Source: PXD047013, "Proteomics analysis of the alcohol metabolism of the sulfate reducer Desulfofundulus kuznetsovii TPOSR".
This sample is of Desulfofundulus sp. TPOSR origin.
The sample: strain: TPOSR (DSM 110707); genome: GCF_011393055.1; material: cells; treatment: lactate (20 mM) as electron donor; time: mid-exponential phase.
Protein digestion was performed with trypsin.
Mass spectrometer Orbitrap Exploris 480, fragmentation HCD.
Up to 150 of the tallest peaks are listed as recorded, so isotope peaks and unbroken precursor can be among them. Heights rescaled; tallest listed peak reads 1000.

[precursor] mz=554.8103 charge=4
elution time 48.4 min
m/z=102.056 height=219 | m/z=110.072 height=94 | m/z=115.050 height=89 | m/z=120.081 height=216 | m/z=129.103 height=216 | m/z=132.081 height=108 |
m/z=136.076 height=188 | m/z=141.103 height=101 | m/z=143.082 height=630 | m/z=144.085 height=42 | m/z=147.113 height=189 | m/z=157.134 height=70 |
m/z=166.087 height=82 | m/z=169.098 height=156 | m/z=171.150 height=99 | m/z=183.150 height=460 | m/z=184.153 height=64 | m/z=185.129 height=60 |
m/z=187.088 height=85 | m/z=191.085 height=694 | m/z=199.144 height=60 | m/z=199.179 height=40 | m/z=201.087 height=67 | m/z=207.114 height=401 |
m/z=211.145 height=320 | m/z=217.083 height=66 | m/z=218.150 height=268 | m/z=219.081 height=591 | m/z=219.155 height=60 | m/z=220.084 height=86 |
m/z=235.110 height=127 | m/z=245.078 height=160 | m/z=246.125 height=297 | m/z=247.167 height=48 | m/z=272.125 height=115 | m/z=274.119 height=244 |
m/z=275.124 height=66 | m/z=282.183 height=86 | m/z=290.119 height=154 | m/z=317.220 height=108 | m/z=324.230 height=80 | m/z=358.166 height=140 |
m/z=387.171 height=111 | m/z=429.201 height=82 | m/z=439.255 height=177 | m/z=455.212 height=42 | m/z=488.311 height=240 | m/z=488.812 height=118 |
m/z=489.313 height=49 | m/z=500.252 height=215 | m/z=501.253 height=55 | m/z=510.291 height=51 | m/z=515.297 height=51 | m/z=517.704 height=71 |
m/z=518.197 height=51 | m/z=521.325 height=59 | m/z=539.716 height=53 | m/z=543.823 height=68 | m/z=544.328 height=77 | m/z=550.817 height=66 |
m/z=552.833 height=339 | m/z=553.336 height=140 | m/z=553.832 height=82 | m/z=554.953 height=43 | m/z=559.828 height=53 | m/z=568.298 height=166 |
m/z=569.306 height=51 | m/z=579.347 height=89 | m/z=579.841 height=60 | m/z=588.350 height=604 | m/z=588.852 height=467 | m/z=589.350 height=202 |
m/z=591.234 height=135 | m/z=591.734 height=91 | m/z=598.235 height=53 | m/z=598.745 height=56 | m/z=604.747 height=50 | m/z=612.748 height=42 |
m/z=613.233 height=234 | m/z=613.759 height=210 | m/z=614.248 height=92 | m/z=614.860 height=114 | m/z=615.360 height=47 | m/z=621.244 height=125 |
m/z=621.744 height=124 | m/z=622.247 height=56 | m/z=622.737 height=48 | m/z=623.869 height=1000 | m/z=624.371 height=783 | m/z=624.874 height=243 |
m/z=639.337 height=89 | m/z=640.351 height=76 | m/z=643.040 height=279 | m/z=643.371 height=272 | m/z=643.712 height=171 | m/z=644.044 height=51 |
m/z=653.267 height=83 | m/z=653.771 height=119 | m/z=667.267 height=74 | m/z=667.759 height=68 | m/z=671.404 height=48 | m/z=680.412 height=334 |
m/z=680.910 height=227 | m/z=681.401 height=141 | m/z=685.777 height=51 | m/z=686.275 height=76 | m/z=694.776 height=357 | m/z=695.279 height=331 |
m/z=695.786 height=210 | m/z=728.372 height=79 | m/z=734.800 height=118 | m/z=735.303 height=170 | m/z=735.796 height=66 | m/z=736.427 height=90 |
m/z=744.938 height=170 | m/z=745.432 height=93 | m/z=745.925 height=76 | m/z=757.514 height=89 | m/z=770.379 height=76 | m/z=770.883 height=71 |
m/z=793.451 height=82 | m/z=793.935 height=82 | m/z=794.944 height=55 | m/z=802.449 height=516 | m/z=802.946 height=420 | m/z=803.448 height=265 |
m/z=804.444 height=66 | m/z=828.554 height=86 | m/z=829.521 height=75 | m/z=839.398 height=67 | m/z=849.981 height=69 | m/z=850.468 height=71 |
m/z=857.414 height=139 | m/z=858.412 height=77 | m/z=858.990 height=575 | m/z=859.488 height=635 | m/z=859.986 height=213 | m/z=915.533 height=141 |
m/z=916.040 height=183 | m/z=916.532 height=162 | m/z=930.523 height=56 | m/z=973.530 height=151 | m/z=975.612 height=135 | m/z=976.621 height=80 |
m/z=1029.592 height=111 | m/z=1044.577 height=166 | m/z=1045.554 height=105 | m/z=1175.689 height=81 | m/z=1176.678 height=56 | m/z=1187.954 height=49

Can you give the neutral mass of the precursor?
2215.212 Da, which is the difference m/z − 1.00728 multiplied by 4.

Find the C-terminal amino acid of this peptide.
The residue is lysine (K).

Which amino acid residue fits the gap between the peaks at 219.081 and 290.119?
A residue mass of 71.037, that of alanine (A), matches the observed gap of 71.038.

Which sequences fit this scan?
- SMAPIIDELAAEFAGRVKVAK: high, 99%

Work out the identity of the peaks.
y1 +K at 147.113, y2 +A at 218.150, y3 +V at 317.220, y7 at 757.514, y8 +A at 828.554, y9 +F at 975.612, y9 2+ at 488.311, y10 2+ +E at 552.833, y11 +A at 1175.689, y11 2+ at 588.350, y12 2+ +A at 623.869, y13 2+ +L at 680.412, y14 2+ +E at 744.938, y15 2+ +D at 802.449, y16 2+ +I at 858.990, y17 2+ +I at 915.533, y18 3+ +P at 643.040, b2 +SM at 219.081, b3 +A at 290.119, b4 +P at 387.171, b5 +I at 500.252, b7 +ID at 728.372, b8 +E at 857.414, y1-H2O at 129.103, y10-H2O 2+ at 543.823, y11-H2O 2+ at 579.347, y11-NH3 2+ at 579.841, y12-H2O 2+ at 614.860, y13-H2O 2+ at 671.404, y14-NH3 2+ at 736.427, y15-H2O 2+ at 793.451, y15-NH3 2+ at 793.935, y16-H2O 2+ at 849.981, y16-NH3 2+ at 850.468, b8-H2O at 839.398, a2 at 191.085, AP-CO internal at 141.103, AA internal at 143.082, LA-CO internal at 157.134, AP internal at 169.098, PI-CO internal at 183.150, LA internal at 185.129, AE internal at 201.087, PI internal at 211.145, DE-CO internal at 217.083, DE internal at 245.078, AAE internal at 272.125, API internal at 282.183, PII internal at 324.230, DELA internal at 429.201, PIID internal at 439.255, PIIDE internal at 568.298, imm. E at 102.056, imm. F at 120.081, AA internal 13C at 144.085, PI-CO internal 13C at 184.153, y2 13C at 219.155, b2 13C at 220.084, y9 2+ 13C at 488.812, y9 2+ 13C2 at 489.313, b5 13C at 501.253, y10-H2O 2+ 13C at 544.328, y10 2+ 13C at 553.336, PIIDE internal 13C at 569.306, y11 2+ 13C at 588.852, y11 2+ 13C2 at 589.350, y12-H2O 2+ 13C at 615.360, y12 2+ 13C at 624.371, y12 2+ 13C2 at 624.874, y18 3+ 13C at 643.371, y18 3+ 13C2 at 643.712, y18 3+ 13C3 at 644.044, y13 2+ 13C at 680.910, y15 2+ 13C at 802.946, y15 2+ 13C2 at 803.448, b8 13C at 858.412, y16 2+ 13C at 859.488, y16 2+ 13C2 at 859.986, y17 2+ 13C at 916.040, y9 13C at 976.621

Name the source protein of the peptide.
Thioredoxin (SAMN02745219_02270, A0A1M6ICE5, Desulfofundulus thermosubterraneus), residues 35 to 55.

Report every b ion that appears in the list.
b2, b3, b4, b5, b7 and b8.

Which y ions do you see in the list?
y1, y2, y3, y7, y8, y9, y10, y11, y12, y13, y14, y15, y16, y17 and y18.

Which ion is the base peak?
It is y12 2+ at m/z 623.869: the last 12 residues (AAEFAGRVKVAK), charge 2+.